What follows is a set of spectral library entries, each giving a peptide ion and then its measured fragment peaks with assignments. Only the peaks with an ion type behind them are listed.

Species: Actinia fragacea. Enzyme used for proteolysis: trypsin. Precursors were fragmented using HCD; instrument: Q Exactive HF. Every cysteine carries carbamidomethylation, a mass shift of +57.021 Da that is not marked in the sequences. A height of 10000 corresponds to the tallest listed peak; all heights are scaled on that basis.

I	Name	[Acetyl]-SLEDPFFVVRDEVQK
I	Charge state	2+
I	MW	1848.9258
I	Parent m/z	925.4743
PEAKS
101.072   1313 imm Q
120.081   2737 imm F
129.103   2347 y1-H2O
130.087   1329 y1-NH3
147.113   3013 y1
217.134   1635 internal-PF-CO
225.124   5493 b2-H2O
243.134   4424 b2
245.077   1047 internal-ED
245.129   1174 internal-PF
257.161   1799 y2-H2O
258.145   2644 y2-NH3
275.172   1791 y2
358.161   3381 internal-LED
372.176   1660 b3
392.197   1066 internal-PFF
487.204   1159 b4
584.258   1085 b5
682.372   10000 y11^2
739.887   1074 y12^2
740.386   1395 y12^2+i
774.412   1272 y6
873.479   1873 y7
972.548   2291 y8
1119.616   1824 y9
1266.688   1239 y10
1363.736   6016 y11
1476.696   1371 b12
1477.708   1566 b12+i
1478.762   1639 y12
1479.764   1813 y12+i
1575.773   1447 b13
Chance of being right: 99%

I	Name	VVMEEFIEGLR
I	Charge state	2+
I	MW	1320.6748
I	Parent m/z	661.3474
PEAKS
102.056   333 imm E
104.053   1741 imm M
120.081   2286 imm F
171.150   8691 a2
175.119   1219 y1
199.145   5664 b2
203.122   728 internal-VM-CO
231.117   369 internal-VM
233.096   1246 internal-ME-CO
259.092   378 internal-EE
261.091   2051 internal-ME
330.185   410 b3
345.224   1500 y3
390.133   1058 internal-MEE
474.268   1886 y4
537.203   403 internal-MEEF
587.352   1896 y5
734.420   3599 y6
845.451   431 y7-H2O
863.462   4595 y7
974.495   581 y8-H2O
992.505   5308 y8
1123.545   10000 y9
1222.614   872 y10
Chance of being right: 99%

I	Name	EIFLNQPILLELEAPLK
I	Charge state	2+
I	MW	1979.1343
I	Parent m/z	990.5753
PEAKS
120.081   3711 imm F
211.144   627 internal-PI
215.139   2363 a2
228.135   659 internal-LN
233.165   1342 internal-IF-CO
243.110   1129 internal-NQ
243.134   3884 b2
261.160   1353 internal-IF
356.193   690 internal-LNQ
357.250   2349 y3
372.193   1891 b3-H2O
375.204   973 internal-FLN
390.203   3237 b3
428.287   1538 y4
513.313   690 y9^2
557.330   845 y5
670.413   1359 y6
745.385   674 b6
799.457   1085 y7
912.537   1589 y8
1025.624   1584 y9
1138.704   614 y10
1235.761   10000 y11
1346.802   994 y12-NH3
1363.818   1715 y12
1477.865   2473 y13
1590.943   613 y14
Chance of being right: 99%

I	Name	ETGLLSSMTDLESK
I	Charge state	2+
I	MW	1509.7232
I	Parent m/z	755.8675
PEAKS
129.102   1329 y1-H2O
203.102   901 a2
231.097   1009 b2
234.144   1160 y2
270.107   1698 b3-H2O
272.160   968 internal-TGL
288.118   2324 b3
363.186   820 y3
373.207   1748 a4
383.190   2666 b4-H2O
401.204   1208 b4
476.270   1466 y4
591.293   760 y5
692.346   2036 y6
823.384   1387 y7
910.416   3279 y8
979.429   791 y9-H2O
997.447   10000 y9
1110.531   5444 y10
1280.633   1241 y12
Chance of being right: 99%

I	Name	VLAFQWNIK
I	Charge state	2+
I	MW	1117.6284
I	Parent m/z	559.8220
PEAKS
101.072   1135 imm Q
120.081   5498 imm F
129.103   3779 y1-H2O
130.087   1096 y1-NH3
147.113   2047 y1
157.134   1318 internal-LA-CO
185.129   1410 internal-LA
185.165   10000 a2
213.160   5498 b2
260.197   1277 y2
276.135   1151 internal-FQ
284.198   1011 b3
347.171   1440 internal-AFQ
374.240   1284 y3
671.351   1075 y5-NH3
688.379   1536 y5
835.447   2100 y6
906.483   5249 y7
Chance of being right: 99%